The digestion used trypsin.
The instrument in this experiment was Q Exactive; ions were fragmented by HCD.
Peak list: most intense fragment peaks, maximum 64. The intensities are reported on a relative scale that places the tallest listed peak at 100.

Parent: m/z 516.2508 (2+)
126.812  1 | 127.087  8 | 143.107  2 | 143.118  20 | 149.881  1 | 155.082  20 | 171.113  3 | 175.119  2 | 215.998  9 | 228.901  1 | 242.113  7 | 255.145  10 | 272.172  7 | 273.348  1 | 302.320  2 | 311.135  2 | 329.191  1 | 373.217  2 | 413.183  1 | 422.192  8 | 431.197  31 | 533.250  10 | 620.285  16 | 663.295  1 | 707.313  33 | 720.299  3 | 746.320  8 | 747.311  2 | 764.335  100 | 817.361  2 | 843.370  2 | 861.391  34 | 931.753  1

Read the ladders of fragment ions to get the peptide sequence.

The precursor's neutral mass is 1030.487 Da, given m/z 516.2508 and charge 2+.

The y ions, taken from the C-terminus, build up from water plus a proton (19.018):
y1 175.119: +156.101 = R
y2 272.172: +97.053 = P
y3 373.217: +101.045 = T
y4 533.250: +160.033 = C(+57.02)
y5 620.285: +87.035 = S
y6 707.313: +87.028 = S
y7 764.335: +57.022 = G
y8 861.391: +97.056 = P
What remains between the final y ion and the whole peptide (MH+)? 170.10 = a gap (could be A + V, or G + L/I, in either order)

So far the sequence reads <gap 170.10>PGSSC(cam)TPR, with masses in place of the unread parts.

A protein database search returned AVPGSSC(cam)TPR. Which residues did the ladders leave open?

AV accounts for the 170.10 gap (calc. 170.106).
Total: 1030.487 Da calculated, 1030.487 Da from the precursor.

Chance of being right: 99%
Fragment annotation: y_1 = 175.119; y_2 = 272.172; y_3 = 373.217; y_4 = 533.250; y_5 = 620.285; y_6 = 707.313; y_7 = 764.335; y_8 = 861.391; y_8 2+ = 431.197; b_2 = 171.113; y_2-NH3 = 255.145; y_7-H2O = 746.320; y_7-NH3 = 747.311; y_8-H2O = 843.370; y_8-H2O 2+ = 422.192; a_2 = 143.118; internal PG-CO = 127.087; internal PG = 155.082; internal PGS = 242.113